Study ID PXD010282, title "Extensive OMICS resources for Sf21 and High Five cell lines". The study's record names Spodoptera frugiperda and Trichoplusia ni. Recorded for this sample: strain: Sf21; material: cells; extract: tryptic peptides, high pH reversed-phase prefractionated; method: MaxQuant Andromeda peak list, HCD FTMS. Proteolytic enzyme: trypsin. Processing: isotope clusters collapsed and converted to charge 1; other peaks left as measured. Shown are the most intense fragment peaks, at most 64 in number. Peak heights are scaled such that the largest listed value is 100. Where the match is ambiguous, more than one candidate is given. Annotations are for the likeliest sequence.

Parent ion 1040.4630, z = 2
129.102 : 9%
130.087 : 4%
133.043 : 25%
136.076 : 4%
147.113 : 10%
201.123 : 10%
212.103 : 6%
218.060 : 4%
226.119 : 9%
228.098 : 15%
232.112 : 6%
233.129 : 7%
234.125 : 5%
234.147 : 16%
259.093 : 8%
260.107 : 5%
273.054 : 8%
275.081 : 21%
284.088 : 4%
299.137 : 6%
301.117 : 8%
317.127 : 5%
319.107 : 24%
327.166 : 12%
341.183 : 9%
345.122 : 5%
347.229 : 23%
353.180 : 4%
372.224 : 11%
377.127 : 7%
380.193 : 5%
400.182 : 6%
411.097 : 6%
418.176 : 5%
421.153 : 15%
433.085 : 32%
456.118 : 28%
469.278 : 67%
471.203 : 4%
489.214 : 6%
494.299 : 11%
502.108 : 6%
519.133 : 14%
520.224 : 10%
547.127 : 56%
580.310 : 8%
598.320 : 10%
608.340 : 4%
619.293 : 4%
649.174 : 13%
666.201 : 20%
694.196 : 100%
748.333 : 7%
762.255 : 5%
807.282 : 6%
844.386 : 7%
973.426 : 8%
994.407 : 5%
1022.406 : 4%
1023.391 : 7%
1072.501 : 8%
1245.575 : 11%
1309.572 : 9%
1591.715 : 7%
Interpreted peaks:
* 129.102 = y1-H2O
* 130.087 = y1-NH3
* 133.043 = Imm-C(cam)
* 136.076 = Imm-Y
* 147.113 = y1
* 317.127 = internal GC(+57.02)V
* 319.107 = b3
* 372.224 = y3
* 418.176 = b4
* 421.153 = internal PYC(+57.02)
* 469.278 = y4
* 471.203 = b5-H2O
* 489.214 = b5
* 520.224 = internal PYC(+57.02)V
* 580.310 = y5-H2O
* 598.320 = y5
* 619.293 = internal PYC(+57.02)VV
* 748.333 = internal PYC(+57.02)VVE
* 844.386 = y7
* 973.426 = y8
* 1072.501 = y9
* 1591.715 = y13
Peptide: TGC(+57.02)VAPYC(+57.02)VVEMDEPPQK
P(correct): 99%
Other candidates: nothing close
PTMs: carbamidomethylation on C3 and carbamidomethylation on C8; Formula: C88H138N22O30S3; Calculated mass: 2078.9111 Da; Mass error: +0.2 ppm; Explained intensity: 32%; Neutral mass: 2078.911 Da